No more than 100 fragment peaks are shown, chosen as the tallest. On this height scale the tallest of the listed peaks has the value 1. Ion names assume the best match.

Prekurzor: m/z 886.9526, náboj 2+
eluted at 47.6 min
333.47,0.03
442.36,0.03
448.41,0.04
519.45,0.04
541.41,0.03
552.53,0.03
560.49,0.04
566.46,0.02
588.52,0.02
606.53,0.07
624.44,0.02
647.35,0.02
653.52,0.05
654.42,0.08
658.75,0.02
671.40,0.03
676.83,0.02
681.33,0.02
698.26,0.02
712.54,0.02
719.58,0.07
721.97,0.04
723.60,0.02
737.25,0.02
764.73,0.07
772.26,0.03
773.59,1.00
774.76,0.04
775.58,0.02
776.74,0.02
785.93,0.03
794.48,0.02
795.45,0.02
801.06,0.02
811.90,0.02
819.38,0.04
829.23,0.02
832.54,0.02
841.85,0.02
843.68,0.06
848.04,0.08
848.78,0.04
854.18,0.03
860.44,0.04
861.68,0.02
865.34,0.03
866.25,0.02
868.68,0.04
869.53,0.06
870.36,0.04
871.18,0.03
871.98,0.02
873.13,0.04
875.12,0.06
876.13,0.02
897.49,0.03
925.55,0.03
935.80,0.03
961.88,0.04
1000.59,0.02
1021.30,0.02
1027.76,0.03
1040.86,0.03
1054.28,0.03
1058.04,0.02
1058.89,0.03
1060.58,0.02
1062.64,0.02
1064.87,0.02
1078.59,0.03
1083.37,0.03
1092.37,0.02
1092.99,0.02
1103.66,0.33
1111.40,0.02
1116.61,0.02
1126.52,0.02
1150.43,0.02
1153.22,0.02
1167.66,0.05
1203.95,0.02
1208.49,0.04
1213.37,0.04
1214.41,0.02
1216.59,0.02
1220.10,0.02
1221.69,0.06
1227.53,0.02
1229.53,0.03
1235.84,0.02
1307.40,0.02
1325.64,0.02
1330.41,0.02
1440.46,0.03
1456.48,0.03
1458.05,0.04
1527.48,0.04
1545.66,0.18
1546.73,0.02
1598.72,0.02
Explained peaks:
448.41	y4
519.45	y5
552.53	b6
606.53	y6
653.52	a7
719.58	y7
773.59	y15++
795.45	b8-NH3
848.04	y8
925.55	b9
1167.66	b11
1221.69	y11
1325.64	b13
1545.66	y15
1546.73	y15 isotope
1598.72	b16
Top hit: VQPGAVEMLELSADSAR
Estimated confidence: very strong, 99%
PTMs: none
Molecular formula: C74H125N21O27S
Calculated monoisotopic mass: 1771.8774 Da
Precursor error: +7.4 ppm
Intensity explained: 40%
Measured neutral mass: 1771.891 Da
Stretches of unproven order: V1-Q2, P3-V6, E7-L9, D14-A16

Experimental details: Protease used: trypsin. Fragmentation | CID. Fragment m/z values are accurate only to about 0.5.